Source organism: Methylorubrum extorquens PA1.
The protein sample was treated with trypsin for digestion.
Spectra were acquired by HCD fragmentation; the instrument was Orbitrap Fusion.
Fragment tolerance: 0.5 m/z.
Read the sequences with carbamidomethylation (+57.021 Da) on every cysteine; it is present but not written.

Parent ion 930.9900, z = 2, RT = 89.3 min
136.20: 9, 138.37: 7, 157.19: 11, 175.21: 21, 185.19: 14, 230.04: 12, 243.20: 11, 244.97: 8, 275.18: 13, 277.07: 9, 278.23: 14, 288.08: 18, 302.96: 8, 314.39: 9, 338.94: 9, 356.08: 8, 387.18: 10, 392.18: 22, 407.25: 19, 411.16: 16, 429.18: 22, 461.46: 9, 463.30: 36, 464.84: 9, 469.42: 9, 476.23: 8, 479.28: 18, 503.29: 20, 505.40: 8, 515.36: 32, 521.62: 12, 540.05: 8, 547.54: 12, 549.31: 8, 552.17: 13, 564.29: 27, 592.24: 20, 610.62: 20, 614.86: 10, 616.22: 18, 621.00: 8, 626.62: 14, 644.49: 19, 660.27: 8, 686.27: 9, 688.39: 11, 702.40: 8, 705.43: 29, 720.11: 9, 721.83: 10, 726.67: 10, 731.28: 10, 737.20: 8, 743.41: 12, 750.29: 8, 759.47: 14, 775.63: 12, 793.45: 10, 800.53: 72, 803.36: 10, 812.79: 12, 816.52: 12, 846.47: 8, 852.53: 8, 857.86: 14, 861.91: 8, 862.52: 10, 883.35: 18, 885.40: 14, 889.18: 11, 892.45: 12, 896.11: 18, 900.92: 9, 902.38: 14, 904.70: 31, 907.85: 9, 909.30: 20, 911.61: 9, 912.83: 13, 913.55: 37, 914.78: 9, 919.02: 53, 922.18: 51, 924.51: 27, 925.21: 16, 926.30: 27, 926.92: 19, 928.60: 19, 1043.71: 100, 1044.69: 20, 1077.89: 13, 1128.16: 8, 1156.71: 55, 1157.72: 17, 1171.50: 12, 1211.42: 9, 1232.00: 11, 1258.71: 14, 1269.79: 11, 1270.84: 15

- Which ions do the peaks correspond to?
  y1+ 175.21
y5+ 515.36
y6+ 644.49
y7+ 743.41
y8+ 800.53
y9+ 928.60
y9++ 464.84
y10+ 1043.71
y11+ 1156.71
y12+ 1269.79
b2+ 185.19
b3+ 314.39
b4+ 429.18
b5+ 592.24
b6+ 705.43
y9-NH3+ 911.61
b4-H2O+ 411.16
a5+ 564.29
a2+ or y1-H2O+ 157.19
precursor-H2O++ 922.18
imm Y 136.20
y10+ isotope 1044.69
y11+ isotope 1157.72

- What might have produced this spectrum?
  ALEDYLIDQGVEGAVLR
Est. probability: 0.99
Close rivals: none

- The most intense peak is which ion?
  Peak at m/z 1043.71, assigned y10+: the last 10 residues (DQGVEGAVLR), charge 1+.

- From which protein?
  DNA gyrase subunit B (gyrB, A0A2N9ARK0), residues 568 to 584.

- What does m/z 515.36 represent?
  The ion at m/z 515.36 is y5+, corresponding to the last 5 residues (GAVLR), charge 1+.